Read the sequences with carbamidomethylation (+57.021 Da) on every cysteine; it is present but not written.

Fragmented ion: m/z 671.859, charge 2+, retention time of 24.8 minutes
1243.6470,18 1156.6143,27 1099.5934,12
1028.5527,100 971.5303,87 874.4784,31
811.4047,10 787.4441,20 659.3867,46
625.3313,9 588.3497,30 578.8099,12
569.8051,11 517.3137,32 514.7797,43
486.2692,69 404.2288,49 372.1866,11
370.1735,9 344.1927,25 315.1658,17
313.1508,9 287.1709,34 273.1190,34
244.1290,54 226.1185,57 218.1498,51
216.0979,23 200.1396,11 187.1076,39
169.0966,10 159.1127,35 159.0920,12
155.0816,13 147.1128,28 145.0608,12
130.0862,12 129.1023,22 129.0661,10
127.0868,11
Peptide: VSGAGPSQAALWAK - 99%
Elemental formula: C60H95N17O18 | Cleavages seen: 13 of 13 | From protein: Nicotinate-nucleotide pyrophosphorylase [carboxylating] (QPRT, Q15274) | Location: 36-49 | Organism: Homo sapiens | Precursor neutral mass: 1341.703 Da | Order not fixed by the main ion series: none
Identified fragments:
1243.6470,18 [y(13)] 1156.6143,27 [y(12)] 1099.5934,12 [y(11)]
1028.5527,100 [y(10)] 971.5303,87 [y(9)] 874.4784,31 [y(8)]
811.4047,10 [?] 787.4441,20 [y(7)] 659.3867,46 [y(6)]
625.3313,9 [?] 588.3497,30 [y(5)] 578.8099,12 [y(12)++]
569.8051,11 [y(12)-H2O++] 517.3137,32 [y(4)] 514.7797,43 [y(10)++]
486.2692,69 [y(9)++] 404.2288,49 [y(3)] 372.1866,11 [b(5)]
370.1735,9 [internal GPSQ] 344.1927,25 [a(5)] 315.1658,17 [b(4)]
313.1508,9 [internal PSQ] 287.1709,34 [a(4)] 273.1190,34 [internal SGAG]
244.1290,54 [b(3)] 226.1185,57 [b(3)-H2O] 218.1498,51 [y(2)]
216.0979,23 [internal SQ] 200.1396,11 [y(2)-H2O] 187.1076,39 [b(2)]
169.0966,10 [b(2)-H2O] 159.1127,35 [a(2)] 159.0920,12 [Imm-W]
155.0816,13 [internal GP] 147.1128,28 [y(1)] 145.0608,12 [internal SG]
130.0862,12 [y(1)-NH3] 129.1023,22 [y(1)-H2O] 129.0661,10 [internal GA]
127.0868,11 [internal GP-CO]

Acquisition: Source species: Homo sapiens. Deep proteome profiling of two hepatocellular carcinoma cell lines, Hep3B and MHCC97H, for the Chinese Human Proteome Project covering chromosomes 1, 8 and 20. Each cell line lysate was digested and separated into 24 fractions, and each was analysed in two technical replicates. Recorded for this sample: run type: fraction series; strain: Hep3B; material: cells; health: hepatocellular carcinoma; method: Q Exactive, data-dependent LC-MS/MS; fraction: fraction 8. Fragmentation technique: HCD.